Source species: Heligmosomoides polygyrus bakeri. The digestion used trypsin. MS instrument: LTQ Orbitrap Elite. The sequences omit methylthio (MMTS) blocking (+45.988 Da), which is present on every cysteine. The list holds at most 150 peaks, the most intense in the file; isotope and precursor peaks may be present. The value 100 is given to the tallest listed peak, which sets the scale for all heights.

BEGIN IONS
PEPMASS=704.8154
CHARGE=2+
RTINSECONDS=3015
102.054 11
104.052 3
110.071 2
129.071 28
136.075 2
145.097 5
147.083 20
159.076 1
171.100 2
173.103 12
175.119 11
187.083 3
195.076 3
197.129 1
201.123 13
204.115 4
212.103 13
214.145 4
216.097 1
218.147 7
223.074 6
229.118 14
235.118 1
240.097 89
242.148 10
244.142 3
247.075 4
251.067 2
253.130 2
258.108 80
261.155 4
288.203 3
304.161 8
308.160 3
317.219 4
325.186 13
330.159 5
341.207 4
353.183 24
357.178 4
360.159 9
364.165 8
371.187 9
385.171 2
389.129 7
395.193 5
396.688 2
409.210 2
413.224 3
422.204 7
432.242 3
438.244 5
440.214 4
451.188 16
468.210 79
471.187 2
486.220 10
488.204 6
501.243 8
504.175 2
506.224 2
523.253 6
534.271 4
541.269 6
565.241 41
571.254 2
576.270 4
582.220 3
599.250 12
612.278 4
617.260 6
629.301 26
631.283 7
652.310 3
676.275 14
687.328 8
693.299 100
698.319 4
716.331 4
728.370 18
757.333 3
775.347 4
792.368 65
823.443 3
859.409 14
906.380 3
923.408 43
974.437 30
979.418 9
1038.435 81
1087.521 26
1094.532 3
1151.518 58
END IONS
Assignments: 102.054 is a1 | 104.052 is immonium M | 175.119 is y1 | 201.123 is int LD-CO | 229.118 is int LD | 240.097 is b2-H2O | 242.148 is int QL | 247.075 is int DM | 258.108 is b2 | 304.161 is y2 | 353.183 is b3-H2O | 357.178 is int QLD | 360.159 is int LDM | 396.688 is y6 2+ | 468.210 is b4-H2O | 486.220 is b4 | 501.243 is y4-CH4SO | 565.241 is y4 | 599.250 is b5-H2O | 617.260 is b5 | 629.301 is y5-CH4SO | 631.283 is y10-H2O 2+ | 676.275 is y5-NH3 | 693.299 is y5 | 698.319 is b6-H2O | 716.331 is b6 | 728.370 is y6-CH4SO | 775.347 is y6-NH3 | 792.368 is y6 | 859.409 is y7-CH4SO | 906.380 is y7-NH3 | 923.408 is y7 | 974.437 is y8-CH4SO | 1038.435 is y8 | 1087.521 is y9-CH4SO | 1151.518 is y9
Putative peptide: EQLDMVQNM(ox)ER
Chance of being right: 0.99
Modifications: oxidation on M9
Molecular formula: C55H93N17O22S2
Intensity explained: 76%
Backbone bonds with an ion: 8 of 10
Protein match: SGNH domain-containing protein (HPBE_LOCUS4398, A0A3P7WJ20)
Location: 199-209
Measured neutral mass: 1407.616 Da